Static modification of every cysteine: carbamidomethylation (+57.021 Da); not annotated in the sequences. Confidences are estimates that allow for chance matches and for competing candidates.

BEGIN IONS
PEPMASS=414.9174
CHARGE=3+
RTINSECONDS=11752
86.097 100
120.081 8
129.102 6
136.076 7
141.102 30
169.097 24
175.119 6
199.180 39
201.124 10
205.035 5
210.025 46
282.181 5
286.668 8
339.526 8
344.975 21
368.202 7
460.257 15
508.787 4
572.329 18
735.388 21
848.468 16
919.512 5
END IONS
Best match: LLPALYHLFR
Posterior probability: 99%
Also possible: none in contention
Theoretical neutral mass: 1241.7285 Da | Backbone bonds with an ion: 6 of 9 | Species: Pseudomonas putida | Neutral mass: 1241.730 Da | Order not fixed by the main ion series: H7-F9
Assigned peaks:
  86.10 imm L/I
  199.18 a2
  141.10 internal PA-CO
  169.10 internal PA
  735.39 y5
  572.33 y4
  848.47 y6
  460.26 y7 2+
  339.53 y8 3+
  286.67 y4 2+
  120.08 imm F
  368.20 y5 2+
  136.08 imm Y
  175.12 y1
  282.18 internal LPA
  919.51 y7
  508.79 y8 2+

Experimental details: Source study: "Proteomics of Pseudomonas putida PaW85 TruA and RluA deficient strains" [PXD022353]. Sample organism: Pseudomonas putida KT2440. Recorded for this sample: strain: PaW85 (KT2440 isogenic); material: whole cells; genotype: truA deletion; medium: M9 glucose + casamino acids; time: mid-log phase. Cleavage enzyme: trypsin. Mass spectrometer used: LTQ Orbitrap XL.